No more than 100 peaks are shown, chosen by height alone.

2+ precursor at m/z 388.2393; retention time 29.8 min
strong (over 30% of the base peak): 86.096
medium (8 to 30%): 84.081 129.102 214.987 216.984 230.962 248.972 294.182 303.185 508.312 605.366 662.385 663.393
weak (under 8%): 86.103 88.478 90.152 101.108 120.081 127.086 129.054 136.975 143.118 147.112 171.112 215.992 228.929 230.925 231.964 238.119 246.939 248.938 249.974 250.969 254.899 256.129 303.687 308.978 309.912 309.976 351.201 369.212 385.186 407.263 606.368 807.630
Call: IGPTIFK
Posterior probability: 0.99
Mods: none; Chemical formula: C38H62N8O9; Error: +0.1 ppm; Share of listed intensity explained: 68%; Bond coverage: 6 of 6; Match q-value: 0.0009; Stretches of unproven order: none
Matched peaks: 84.081 imm(K-NH3), 86.096 imm(L/I), 101.108 imm(K), 120.081 imm(F), 129.102 y1-H2O, 143.118 a2, 147.112 y1, 171.112 b2, 238.119 GPT-H2O internal, 256.129 GPT internal, 294.182 y2, 303.185 y5++, 303.687 y5++ isotope, 351.201 b4-H2O, 369.212 b4, 407.263 y3, 508.312 y4, 605.366 y5, 606.368 y5 isotope, 662.385 y6, 663.393 y6 isotope

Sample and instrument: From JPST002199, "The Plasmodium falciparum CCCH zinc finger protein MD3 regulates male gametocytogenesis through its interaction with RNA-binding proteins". Sample conditions: organism: Plasmodium falciparum. The digest was prepared with trypsin. Fragmentation mode: HCD.